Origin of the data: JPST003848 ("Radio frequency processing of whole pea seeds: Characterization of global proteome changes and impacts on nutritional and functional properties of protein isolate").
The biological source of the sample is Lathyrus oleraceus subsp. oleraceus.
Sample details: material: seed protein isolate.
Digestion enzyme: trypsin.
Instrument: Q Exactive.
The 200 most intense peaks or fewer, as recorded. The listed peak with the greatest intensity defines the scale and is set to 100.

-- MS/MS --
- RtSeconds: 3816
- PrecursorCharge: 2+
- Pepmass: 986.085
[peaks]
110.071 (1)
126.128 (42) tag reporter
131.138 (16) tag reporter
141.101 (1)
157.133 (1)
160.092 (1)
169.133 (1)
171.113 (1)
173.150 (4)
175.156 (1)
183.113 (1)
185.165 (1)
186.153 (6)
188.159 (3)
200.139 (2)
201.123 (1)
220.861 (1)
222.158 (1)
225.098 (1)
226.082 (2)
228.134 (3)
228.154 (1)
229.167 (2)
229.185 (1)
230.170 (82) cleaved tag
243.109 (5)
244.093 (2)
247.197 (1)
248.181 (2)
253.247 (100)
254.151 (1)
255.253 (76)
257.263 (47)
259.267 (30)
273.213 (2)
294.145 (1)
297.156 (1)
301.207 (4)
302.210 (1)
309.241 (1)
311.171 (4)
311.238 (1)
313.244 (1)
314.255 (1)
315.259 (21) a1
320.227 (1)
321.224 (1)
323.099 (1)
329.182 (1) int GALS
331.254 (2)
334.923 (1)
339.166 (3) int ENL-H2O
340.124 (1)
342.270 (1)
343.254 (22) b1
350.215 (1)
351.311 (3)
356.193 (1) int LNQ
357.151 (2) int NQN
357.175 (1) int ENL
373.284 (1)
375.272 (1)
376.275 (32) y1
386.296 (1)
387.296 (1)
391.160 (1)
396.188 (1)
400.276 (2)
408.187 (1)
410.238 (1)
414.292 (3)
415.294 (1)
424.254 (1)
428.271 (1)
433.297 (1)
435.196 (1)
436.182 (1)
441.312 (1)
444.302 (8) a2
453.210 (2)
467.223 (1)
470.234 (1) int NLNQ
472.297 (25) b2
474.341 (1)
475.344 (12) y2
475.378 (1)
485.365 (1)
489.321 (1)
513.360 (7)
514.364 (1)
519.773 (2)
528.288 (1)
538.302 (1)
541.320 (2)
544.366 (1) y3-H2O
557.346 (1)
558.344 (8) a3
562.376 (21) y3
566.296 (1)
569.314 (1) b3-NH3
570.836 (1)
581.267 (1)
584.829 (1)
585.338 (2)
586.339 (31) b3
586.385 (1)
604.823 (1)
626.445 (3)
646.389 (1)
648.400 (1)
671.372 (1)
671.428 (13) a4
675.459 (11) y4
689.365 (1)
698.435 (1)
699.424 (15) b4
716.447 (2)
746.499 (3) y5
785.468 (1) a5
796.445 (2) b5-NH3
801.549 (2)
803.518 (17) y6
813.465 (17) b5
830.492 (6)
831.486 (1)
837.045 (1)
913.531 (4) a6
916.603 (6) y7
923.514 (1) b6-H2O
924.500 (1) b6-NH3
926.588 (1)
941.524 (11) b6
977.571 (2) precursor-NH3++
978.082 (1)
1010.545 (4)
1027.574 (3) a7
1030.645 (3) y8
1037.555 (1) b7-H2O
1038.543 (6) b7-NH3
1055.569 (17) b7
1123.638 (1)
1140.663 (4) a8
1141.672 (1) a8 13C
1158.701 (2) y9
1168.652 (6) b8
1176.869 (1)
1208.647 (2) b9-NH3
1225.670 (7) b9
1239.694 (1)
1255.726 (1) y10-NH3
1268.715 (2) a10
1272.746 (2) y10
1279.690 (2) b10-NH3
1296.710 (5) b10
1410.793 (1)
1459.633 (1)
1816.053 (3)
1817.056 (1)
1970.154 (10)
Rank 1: [TMT6plex]-IENLNQNIGALSVK[TMT6plex] [high]
Mods: a TMT 6/10/11-plex tag on the N-terminus and a TMT 6/10/11-plex tag on K14 | Molecular formula: C81[13C]8H153N21[15N]2O26 | Bond coverage: 13 of 13